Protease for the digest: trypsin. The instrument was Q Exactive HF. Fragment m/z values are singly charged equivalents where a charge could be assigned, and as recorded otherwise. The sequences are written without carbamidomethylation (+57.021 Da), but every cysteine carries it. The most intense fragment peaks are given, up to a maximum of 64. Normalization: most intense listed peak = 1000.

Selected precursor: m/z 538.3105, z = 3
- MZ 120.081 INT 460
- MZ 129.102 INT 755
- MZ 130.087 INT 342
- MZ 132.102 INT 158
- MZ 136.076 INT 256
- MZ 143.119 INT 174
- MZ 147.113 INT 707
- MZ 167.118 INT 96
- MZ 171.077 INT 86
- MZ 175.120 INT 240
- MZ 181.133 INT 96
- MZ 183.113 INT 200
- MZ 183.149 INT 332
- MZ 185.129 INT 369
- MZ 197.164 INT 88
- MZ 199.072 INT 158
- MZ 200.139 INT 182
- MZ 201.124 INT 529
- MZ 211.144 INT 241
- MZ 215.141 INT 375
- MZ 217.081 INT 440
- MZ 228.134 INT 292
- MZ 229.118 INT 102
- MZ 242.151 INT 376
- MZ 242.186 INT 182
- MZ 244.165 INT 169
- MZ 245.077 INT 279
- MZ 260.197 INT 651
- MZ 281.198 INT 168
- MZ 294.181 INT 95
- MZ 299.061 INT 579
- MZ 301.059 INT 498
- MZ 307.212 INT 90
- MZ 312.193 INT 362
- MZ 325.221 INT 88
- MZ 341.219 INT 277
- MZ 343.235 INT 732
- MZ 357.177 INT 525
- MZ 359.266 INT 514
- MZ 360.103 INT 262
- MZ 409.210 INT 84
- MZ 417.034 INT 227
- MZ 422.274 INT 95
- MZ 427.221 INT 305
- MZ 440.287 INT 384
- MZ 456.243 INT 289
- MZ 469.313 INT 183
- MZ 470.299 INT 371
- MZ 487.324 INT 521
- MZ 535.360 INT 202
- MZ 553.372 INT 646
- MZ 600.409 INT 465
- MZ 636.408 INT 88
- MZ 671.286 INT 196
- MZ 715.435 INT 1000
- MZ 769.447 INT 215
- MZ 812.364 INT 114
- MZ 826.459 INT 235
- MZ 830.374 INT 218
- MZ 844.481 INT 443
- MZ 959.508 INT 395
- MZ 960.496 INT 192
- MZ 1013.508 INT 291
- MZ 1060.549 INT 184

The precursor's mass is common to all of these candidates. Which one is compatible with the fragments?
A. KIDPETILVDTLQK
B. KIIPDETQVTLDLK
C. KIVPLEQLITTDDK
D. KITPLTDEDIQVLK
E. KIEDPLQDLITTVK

D; KITPLTDEDIQVLK.

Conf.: very strong
Ions assigned: y1-H2O at 129.102; y1-NH3 at 130.087; y1 at 147.113; internal PL-CO at 183.149; internal TD-H2O at 199.072; internal QV-CO at 200.139; internal DI-CO at 201.124; internal PL at 211.144; internal IT at 215.141; internal TD at 217.081; internal QV at 228.134; internal DI at 229.118; internal IQ at 242.151; b2 at 242.186; y4++ at 244.165; internal DE at 245.077; y2 at 260.197; internal ITP-H2O at 294.181; internal ITP at 312.193; b3-H2O at 325.221; internal IQV at 341.219; b3 at 343.235; internal DIQ at 357.177; y3 at 359.266; internal DED at 360.103; b4-H2O at 422.274; internal PLTD at 427.221; b4 at 440.287; internal DIQV at 456.243; y4-H2O at 469.313; y4-NH3 at 470.299; y4 at 487.324; b5-H2O at 535.360; b5 at 553.372; y5 at 600.409; b6-H2O at 636.408; internal PLTDED at 671.286; y6 at 715.435; b7 at 769.447; y7-H2O at 826.459; y7 at 844.481; y8 at 959.508; b9 at 1013.508; y9 at 1060.549